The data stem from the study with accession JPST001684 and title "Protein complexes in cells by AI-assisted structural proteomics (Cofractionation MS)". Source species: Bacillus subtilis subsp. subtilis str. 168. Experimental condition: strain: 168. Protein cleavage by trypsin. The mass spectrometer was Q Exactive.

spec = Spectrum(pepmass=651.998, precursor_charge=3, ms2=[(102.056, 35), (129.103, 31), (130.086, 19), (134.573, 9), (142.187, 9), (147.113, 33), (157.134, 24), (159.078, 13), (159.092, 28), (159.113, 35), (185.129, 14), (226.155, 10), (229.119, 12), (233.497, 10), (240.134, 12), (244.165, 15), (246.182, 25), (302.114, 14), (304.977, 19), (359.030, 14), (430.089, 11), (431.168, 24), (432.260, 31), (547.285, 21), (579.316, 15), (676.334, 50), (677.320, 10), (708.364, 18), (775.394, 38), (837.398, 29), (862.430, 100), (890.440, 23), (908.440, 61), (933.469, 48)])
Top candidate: [Gln->pyro-Glu]-QPEKLEEALASVEDWVK
How sure: 99%
Monoisotopic mass: 1952.9731 Da | Intensity explained: 79% | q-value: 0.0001 | Taxon: Bacillus subtilis | Measured neutral mass: 1952.972 Da | Order taken from the database: Q1-L5
Peak assignments:
| m/z | ion |
|---|---|
| 102.056 | immonium E |
| 129.103 | y1-H2O |
| 130.086 | y1-NH3 |
| 147.113 | y1 |
| 157.134 | int AL-CO |
| 159.078 | int AS |
| 159.092 | immonium W |
| 185.129 | int AL |
| 229.119 | int VE |
| 246.182 | y2 |
| 302.114 | int DW |
| 432.260 | y3 |
| 547.285 | y4 |
| 579.316 | b5 |
| 676.334 | y5 |
| 708.364 | b6 |
| 775.394 | y6 |
| 837.398 | b7 |
| 862.430 | y7 |
| 890.440 | b8-H2O |
| 908.440 | b8 |
| 933.469 | y8 |